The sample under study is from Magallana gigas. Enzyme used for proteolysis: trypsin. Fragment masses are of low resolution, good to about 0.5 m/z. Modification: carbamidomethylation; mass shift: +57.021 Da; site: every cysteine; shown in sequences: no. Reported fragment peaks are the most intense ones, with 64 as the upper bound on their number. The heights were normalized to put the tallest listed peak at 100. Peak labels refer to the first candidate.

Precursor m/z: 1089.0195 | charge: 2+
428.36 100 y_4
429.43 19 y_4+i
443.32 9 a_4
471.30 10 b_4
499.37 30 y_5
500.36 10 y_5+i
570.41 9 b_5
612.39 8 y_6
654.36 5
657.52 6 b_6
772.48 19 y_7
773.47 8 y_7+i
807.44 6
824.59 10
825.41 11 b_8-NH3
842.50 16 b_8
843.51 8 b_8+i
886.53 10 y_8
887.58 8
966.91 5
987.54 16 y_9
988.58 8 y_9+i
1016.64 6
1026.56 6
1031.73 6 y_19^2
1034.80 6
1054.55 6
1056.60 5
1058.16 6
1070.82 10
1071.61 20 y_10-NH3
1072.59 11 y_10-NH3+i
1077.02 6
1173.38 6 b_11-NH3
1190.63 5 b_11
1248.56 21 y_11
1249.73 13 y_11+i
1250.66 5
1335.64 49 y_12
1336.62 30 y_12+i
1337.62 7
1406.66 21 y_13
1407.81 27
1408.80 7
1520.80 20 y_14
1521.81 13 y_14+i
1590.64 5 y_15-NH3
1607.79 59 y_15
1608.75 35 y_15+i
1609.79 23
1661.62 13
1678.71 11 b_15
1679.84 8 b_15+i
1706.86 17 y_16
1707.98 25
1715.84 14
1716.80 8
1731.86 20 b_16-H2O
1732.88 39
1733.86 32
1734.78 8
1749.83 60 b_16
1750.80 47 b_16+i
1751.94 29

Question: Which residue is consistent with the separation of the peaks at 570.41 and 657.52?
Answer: The two peaks differ by 87.11; this matches serine (S), residue mass 87.03.

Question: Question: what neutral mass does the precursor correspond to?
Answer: Evaluating 2 × (m/z − 1.00728) gives 2176.024 Da.

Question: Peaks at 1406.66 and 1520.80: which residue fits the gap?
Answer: Delta = 114.14; match: asparagine (N) (residue mass 114.04).

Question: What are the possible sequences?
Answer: DQNIVSNASCTTNCLAPLAK
Probability: 99%

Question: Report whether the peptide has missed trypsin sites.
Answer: No site was missed.

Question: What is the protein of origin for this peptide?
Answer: Glyceraldehyde-3-phosphate dehydrogenase (CGI_10010974, K1Q350), residues 141 to 160; number of other genes with the same peptide: 4.

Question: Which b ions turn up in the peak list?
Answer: b4, b5, b6, b8, b11, b15 and b16.